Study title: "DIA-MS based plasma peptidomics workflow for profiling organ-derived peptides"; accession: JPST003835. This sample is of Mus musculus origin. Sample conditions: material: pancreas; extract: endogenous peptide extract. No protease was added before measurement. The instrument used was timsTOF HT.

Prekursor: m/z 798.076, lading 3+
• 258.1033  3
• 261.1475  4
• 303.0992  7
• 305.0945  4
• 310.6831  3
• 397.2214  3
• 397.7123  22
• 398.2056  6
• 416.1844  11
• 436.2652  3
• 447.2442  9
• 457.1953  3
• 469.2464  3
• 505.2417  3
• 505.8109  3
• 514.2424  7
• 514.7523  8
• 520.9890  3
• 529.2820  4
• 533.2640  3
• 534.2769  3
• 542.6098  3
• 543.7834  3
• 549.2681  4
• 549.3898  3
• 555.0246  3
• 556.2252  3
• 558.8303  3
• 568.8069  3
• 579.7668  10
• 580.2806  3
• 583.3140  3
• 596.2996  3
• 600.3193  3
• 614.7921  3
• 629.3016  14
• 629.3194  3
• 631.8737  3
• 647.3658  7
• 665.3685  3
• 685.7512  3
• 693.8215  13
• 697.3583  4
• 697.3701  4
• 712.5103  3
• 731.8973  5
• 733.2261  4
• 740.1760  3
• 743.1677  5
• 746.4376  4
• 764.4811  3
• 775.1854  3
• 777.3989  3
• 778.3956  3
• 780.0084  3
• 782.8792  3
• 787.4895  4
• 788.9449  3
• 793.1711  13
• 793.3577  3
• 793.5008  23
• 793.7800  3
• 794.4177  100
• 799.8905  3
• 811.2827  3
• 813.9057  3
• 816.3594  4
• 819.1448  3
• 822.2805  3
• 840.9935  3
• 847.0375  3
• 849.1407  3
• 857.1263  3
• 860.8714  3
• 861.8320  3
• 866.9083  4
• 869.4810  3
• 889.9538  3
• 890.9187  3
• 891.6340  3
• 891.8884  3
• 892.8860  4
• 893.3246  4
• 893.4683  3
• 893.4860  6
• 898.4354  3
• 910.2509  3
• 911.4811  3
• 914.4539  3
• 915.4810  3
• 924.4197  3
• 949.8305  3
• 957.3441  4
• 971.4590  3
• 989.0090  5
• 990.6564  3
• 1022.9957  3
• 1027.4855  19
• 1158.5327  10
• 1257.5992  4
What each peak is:
y2 +LE 261.1475
y3 +H 398.2056
y5 +GK 583.3140
y6 +N 697.3583
y7 +P 794.4177
y7++ 397.7123
y8 +V 893.4860
y8++ 447.2442
y17++ 989.0090
y18+++ +I 697.3701
b2 +[Acetyl]-ME 303.0992
b3 +I 416.1844
b7 898.4354
b8 +E 1027.4855
b8++ 514.2424
b9 +M 1158.5327
b9++ 579.7668
b10 +V 1257.5992
b10++ 629.3016
b11++ +E 693.8215
b13++ +LV 799.8905
y7-NH3 777.3989
b8-H2O++ 505.2417
internal-PNGK 397.2214
internal-GKHL 436.2652
internal-PNGKH 534.2769
internal-PNGKHL 647.3658
First choice: [Acetyl]-MEIPRQTEMVELVPNGKHLE
Estimated probability: 0.99
Modified residues: acetylation on the N-terminus
Molecular formula: C103H170N28O33S2
Theoretical neutral mass: 2391.1927 Da
Cleavages seen: 13 of 19
Measured neutral mass: 2391.206 Da
Stretches of unproven order: M1-E2, P4-T7, G16-K17, L19-E20